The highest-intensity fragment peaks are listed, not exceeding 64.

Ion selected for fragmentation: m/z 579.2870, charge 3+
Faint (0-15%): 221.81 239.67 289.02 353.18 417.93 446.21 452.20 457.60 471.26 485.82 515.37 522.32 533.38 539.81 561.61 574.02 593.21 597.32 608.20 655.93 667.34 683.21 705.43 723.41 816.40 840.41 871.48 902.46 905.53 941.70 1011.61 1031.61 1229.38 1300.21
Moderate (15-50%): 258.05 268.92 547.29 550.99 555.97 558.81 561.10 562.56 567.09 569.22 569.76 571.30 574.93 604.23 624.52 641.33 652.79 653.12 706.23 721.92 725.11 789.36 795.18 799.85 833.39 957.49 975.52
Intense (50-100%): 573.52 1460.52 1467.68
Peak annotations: {"y_4": 533.38, "y_5": 604.23, "y_6": 705.43, "y_6^2": 353.18, "y_7^2": 417.93, "y_9^2": 539.81, "y_11^2": 653.12, "y_12": 1467.68, "y_13^2": 799.85, "b_2": 268.92, "b_6": 789.36, "b_7": 902.46, "b_9^2": 567.09, "b_12": 1460.52, "b_13^2": 795.18, "y_2-H2O": 258.05, "b_10-H2O^2": 593.21, "b_12-H2O^2": 721.92, "p-H2O^3": 573.52}
Matches:
* HMYPEMIETAKEEK: confident
Elemental formula: C75H118N18O25S2
Theoretical neutral mass: 1734.7957 Da
Error: +25.0 ppm
Share of listed intensity explained: 43%
Protein: Rubrerythrin domain-containing protein (dnm_009940, A0A975GKX8)
Location: 218-231
Observed mass: 1734.839 Da
Residues whose order the peaks leave open: P4-E5, K11-E12

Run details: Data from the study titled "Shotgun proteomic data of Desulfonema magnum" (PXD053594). The sample under study is from Desulfonema magnum str. Montpellier. The study asks how the sulfate-reducing Desulfobacteraceae family achieves its broad substrate range, using proteogenomics of six representative species grown on many substrates. This dataset holds shotgun proteomes of Desulfonema magnum cells grown with different single organic substrates (aliphatic acids and aromatic compounds), one run per substrate here. Conditions of this sample: material: cells; medium: butyrate; extract: whole-cell lysate, in-solution tryptic digest (shotgun). Proteolytic enzyme: trypsin. Note that the instrument was Bruker Daltonics amaZon series. Fragment tolerance: 0.5 m/z.